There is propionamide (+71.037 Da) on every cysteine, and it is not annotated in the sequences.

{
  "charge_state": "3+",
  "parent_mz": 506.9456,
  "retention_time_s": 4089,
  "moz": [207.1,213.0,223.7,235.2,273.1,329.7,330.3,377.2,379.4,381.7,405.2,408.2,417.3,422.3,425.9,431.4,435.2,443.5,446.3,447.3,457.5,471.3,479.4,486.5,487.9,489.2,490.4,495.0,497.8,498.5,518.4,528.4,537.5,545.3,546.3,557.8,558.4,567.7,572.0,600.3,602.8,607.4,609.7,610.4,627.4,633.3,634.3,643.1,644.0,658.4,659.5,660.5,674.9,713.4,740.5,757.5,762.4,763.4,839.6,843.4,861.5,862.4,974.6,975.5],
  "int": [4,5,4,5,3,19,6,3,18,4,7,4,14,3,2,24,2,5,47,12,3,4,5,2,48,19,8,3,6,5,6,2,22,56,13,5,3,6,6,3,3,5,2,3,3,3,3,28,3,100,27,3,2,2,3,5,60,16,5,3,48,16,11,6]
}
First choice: AYGLIDEVIVPAMK
Assignment confidence: almost certain, 99%
Modified residues: none | Mass error: -0.9 ppm | Share of listed intensity explained: 78% | Cleavages seen: 8 of 13 | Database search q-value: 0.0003 | Residues whose order the peaks leave open: A1-Y2, G3-L4, P11-K14
Peaks accounted for:
235.2 → b2
329.7 → y6²⁺
379.4 → y7²⁺
381.7 → b7²⁺
405.2 → b4
431.4 → b8²⁺
446.3 → y4
447.3 → y4 isotope
487.9 → b9²⁺
518.4 → b5
537.5 → b10²⁺
545.3 → y5
546.3 → y5 isotope
633.3 → b6
643.1 → y12²⁺
658.4 → y6
659.5 → y6 isotope
757.5 → y7
762.4 → b7
763.4 → b7 isotope
843.4 → b8-H2O
861.5 → b8
862.4 → b8 isotope
974.6 → b9
975.5 → b9 isotope

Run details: Experimental condition: run type: fraction series; organism: Methanosaeta and Candidatus Velamenicoccus archaeovorus (enrichment culture); material: cells; medium: methanogenic medium with limonene as carbon source; fraction: gel slice 10. Protein cleavage by trypsin. The mass spectrometer used was LTQ Orbitrap Velos, with CID as the fragmentation method. Low-resolution MS/MS; allow 0.5 m/z on fragment masses.